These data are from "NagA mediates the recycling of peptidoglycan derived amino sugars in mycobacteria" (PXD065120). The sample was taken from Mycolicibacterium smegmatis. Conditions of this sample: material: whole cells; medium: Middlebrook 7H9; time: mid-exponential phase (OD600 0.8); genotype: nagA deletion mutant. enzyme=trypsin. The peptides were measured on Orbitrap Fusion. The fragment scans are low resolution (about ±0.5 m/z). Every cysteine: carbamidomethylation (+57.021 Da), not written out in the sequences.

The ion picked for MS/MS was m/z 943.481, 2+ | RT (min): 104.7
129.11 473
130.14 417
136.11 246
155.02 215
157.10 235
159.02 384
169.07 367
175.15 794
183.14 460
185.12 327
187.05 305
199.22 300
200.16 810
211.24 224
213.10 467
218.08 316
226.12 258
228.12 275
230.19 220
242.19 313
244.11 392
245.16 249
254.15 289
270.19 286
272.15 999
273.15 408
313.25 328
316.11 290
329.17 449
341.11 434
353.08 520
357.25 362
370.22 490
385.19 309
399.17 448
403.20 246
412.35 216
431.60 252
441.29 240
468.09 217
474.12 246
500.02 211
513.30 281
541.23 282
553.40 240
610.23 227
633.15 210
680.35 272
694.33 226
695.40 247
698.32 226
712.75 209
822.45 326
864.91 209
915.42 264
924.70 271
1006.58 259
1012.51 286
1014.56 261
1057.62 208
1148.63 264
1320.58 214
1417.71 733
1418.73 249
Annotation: 272.15 y2-H2O; 200.16 b2; 175.15 y1; 1417.71 y13; 370.22 b4; 183.14 b2-NH3; 159.02 imm. W; 313.25 b3; 822.45 y6; 1148.63 y10; 1006.58 y8; 1418.73 y13 M+1; 441.29 a5; 157.10 y1-H2O; 1320.58 y12
Candidate sequences:
- AQLGVPGDAAALWQAFDR 99%
Elemental formula: C85H128N24O25; Calculated monoisotopic mass: 1884.9482 Da; Backbone bonds with an ion: 9 of 17; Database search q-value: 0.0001; From protein: 3-ketoacyl-ACP/CoA redutase (MSMEG_2029, A0QU03); Position in protein: 66-83; Order not fixed by the main ion series: A1-Q2, G7-D8, A11-L12, W13-D17